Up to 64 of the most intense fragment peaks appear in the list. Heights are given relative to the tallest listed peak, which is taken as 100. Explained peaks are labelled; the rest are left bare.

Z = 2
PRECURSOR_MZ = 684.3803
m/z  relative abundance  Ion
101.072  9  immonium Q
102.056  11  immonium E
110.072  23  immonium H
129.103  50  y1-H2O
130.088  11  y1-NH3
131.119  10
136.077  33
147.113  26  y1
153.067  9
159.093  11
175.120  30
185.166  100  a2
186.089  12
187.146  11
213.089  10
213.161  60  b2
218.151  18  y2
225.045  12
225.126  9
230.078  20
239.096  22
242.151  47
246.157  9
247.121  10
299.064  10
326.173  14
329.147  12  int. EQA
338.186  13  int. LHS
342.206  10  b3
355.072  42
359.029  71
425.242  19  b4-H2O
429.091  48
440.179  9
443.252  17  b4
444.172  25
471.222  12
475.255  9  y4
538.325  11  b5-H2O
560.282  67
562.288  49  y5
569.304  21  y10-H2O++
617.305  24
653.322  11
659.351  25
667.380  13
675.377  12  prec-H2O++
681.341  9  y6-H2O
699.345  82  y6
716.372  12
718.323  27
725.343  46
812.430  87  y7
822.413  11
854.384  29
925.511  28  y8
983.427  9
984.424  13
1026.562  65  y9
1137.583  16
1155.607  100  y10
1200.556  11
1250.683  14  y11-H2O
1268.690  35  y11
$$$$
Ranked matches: {"VLETILHSEQAK": 0.99}
Modifications: none
Calculated monoisotopic mass: 1366.7456 Da
Matched intensity: 53%
Cleavages seen: 10 of 11
Precursor neutral mass: 1366.746 Da

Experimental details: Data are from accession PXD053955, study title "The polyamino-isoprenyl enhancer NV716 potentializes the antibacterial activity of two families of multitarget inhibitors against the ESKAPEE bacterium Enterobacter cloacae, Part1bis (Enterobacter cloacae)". The specimen is from Enterobacter cloacae. Peptides were generated by digestion with trypsin. Mass spectrometer used: Q Exactive Plus. Charge deconvolution was applied to those fragments whose charge was readable.